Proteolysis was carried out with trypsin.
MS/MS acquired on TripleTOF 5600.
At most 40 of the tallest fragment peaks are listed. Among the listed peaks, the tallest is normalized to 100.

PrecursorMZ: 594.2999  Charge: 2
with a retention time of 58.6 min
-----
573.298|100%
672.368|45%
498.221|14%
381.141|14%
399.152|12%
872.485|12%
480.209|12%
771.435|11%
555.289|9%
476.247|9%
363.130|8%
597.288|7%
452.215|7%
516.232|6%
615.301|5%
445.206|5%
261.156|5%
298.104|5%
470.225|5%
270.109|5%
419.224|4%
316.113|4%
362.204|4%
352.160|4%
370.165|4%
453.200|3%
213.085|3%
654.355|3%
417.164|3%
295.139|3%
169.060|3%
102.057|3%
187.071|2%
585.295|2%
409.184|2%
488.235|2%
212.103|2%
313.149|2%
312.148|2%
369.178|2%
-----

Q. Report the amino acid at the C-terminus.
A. Lysine (K)

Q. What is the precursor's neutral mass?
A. M = (m/z − 1.00728) × 2 = 1186.585 Da.

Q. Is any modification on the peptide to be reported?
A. No.

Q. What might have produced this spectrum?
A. EGETVVPGGTGGK
Confidence: very strong, 99%

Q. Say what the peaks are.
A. 261.156 -> y3 +GGK; 362.204 -> y4 +T; 419.224 -> y5 +G; 476.247 -> y6 +G; 573.298 -> y7 +P; 672.368 -> y8 +V; 771.435 -> y9 +V; 872.485 -> y10 +T; 187.071 -> b2 +EG; 316.113 -> b3 +E; 417.164 -> b4 +T; 516.232 -> b5 +V; 615.301 -> b6 +V; 555.289 -> y7-H2O; 654.355 -> y8-H2O; 169.060 -> b2-H2O; 298.104 -> b3-H2O; 399.152 -> b4-H2O; 498.221 -> b5-H2O; 597.288 -> b6-H2O; 102.057 -> a1; 488.235 -> a5; 585.295 -> p-H2O++; 212.103 -> internal-PGG; 313.149 -> internal-PGGT

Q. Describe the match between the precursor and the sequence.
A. The m/z calculates to 594.2988, so the error is +1.9 ppm.